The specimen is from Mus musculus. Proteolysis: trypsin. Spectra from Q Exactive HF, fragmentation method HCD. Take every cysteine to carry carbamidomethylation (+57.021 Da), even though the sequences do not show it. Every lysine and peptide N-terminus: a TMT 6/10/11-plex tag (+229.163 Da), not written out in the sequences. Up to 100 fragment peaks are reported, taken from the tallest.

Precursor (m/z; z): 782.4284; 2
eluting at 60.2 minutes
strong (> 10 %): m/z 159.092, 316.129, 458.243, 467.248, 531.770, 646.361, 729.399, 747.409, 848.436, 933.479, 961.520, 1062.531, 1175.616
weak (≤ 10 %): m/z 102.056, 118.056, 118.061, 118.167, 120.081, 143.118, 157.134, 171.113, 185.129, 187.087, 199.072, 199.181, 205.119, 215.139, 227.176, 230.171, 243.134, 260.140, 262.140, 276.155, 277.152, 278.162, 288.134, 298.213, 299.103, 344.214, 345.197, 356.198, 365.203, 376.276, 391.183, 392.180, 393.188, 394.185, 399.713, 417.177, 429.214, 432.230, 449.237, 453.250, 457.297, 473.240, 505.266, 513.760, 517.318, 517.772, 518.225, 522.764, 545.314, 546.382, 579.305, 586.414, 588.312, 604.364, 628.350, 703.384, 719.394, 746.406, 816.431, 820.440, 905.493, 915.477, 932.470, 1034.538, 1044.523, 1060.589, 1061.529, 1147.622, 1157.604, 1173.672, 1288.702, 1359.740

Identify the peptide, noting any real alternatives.
DSITTWEILAVS
Est. probability: 0.99
Alternative assignments: nothing close

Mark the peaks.
Imm-E (102.06); int(AV-CO) (143.12); int(LA-CO) (157.13); Imm-W (159.09); int(AV) (171.11); int(LA) (185.13); int(IL-CO) (199.18); y2 (205.12); int(IT) (215.14); int(IL) (227.18); intact tag (230.17); int(EI) (243.13); int(TW-CO) (260.14); y3 (276.16); int(TW) (288.13); int(ILA) (298.21); int(WE) (316.13); b1 (345.20); int(TWE) (417.18); int(WEI) (429.21); b2 (432.23); a3 (517.32); int(TTWE) (518.23); b3 (545.31); b4-H2O (628.35); b4 (646.36); b5-H2O (729.40); b5 (747.41); b6-H2O (915.48); a7 (1034.54); b7-H2O (1044.52); b7 (1062.53); a8 (1147.62); b8-H2O (1157.60); b8 (1175.62); b9 (1288.70); b10 (1359.74)

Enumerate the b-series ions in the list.
b1, b2, b3, b4, b5, b7, b8, b9 and b10.

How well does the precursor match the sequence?
theoretical_mz=782.4270; error=+1.8 ppm.

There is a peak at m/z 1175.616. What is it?
m/z 1175.616, ion b8, the first 8 residues (DSITTWEI), charge 1+.

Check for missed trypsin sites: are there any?
No.